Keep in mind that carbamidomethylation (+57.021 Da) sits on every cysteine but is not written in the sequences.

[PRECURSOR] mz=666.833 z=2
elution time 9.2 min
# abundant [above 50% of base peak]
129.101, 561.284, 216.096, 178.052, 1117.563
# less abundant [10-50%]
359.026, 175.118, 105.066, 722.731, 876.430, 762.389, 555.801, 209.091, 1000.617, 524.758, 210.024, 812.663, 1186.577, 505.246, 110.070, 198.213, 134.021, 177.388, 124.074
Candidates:
* SQLQNKEQAMR, 99%
Backbone bonds with an ion: 5 of 10; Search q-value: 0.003; Protein: Peptide chain release factor 1 (prfA, Q9K4E4); Residues the ladder does not order: S1-Q2, L3-Q4, K6-E7, Q8-M10
Fragment assignments: 175.12 (y1), 216.10 (b2), 505.25 (y4), 762.39 (y6), 876.43 (y7), 1117.56 (y9)

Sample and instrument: The sample material stems from Streptomyces coelicolor A3(2). Recorded for this sample: strain: A3(2); material: 70S ribosome fraction; genotype: wblC deletion mutant; treatment: tetracycline; dose: 0.25 µg/ml; time: 2 h. The proteins had been digested by trypsin. The measurements used Q Exactive as the mass spectrometer and HCD for fragmentation.